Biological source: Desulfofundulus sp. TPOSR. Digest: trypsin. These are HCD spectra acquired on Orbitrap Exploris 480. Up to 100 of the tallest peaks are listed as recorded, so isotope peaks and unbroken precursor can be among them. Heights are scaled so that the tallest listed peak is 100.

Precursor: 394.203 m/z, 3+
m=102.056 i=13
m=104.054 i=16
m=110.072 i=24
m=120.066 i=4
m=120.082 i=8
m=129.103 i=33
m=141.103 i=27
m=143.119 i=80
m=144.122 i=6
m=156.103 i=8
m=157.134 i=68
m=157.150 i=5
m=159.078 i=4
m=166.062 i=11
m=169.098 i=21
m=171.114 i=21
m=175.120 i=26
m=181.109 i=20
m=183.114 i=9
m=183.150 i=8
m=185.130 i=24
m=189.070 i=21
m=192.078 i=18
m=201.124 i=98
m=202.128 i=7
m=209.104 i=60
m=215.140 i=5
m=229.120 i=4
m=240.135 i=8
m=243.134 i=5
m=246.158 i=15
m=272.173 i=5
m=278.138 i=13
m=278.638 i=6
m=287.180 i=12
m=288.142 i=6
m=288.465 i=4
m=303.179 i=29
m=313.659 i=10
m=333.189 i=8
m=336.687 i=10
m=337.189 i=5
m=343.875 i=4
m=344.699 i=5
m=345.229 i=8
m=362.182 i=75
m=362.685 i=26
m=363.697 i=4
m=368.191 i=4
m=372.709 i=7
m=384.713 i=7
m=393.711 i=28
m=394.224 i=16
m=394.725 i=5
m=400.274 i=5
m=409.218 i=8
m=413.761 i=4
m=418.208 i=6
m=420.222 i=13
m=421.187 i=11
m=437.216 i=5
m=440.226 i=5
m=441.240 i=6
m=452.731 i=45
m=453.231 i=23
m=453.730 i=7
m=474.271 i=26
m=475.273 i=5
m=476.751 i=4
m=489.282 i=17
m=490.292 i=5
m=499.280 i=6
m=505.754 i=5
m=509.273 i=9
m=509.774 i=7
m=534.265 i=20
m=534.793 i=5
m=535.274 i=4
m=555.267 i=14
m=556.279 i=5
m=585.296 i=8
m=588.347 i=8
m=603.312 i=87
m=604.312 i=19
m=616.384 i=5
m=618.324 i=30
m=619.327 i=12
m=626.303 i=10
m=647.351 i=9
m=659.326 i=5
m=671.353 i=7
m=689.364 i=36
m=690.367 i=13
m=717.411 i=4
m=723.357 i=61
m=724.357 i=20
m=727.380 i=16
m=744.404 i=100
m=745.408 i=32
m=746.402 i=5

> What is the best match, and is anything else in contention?
AVMGVPAHDQR
Chance of being right: 0.99

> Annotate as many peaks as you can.
y1 = 175.120, y2 = 303.179, y3 = 418.208, y4 = 555.267, y4(2+) = 278.138, y5 = 626.303, y5(2+) = 313.659, y6 = 723.357, y6(2+) = 362.182, y8(2+) = 440.226, y9(2+) = 505.754, b2 = 171.114, a2 = 143.119, internal VMG = 288.142, internal PAHD = 421.187, M immonium = 104.054, H immonium = 110.072, a2 M+1 = 144.122, y4(2+) M+1 = 278.638, y6(2+) M+1 = 362.685, y6 M+1 = 724.357

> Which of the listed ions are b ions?
b2.

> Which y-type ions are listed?
y1, y2, y3, y4, y5, y6, y8 and y9.

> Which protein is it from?
Leucine--tRNA ligase (leuS, A0A6N7IVA9, Desulfofundulus thermobenzoicus), residues 339 to 349 (shared; other genes: 1).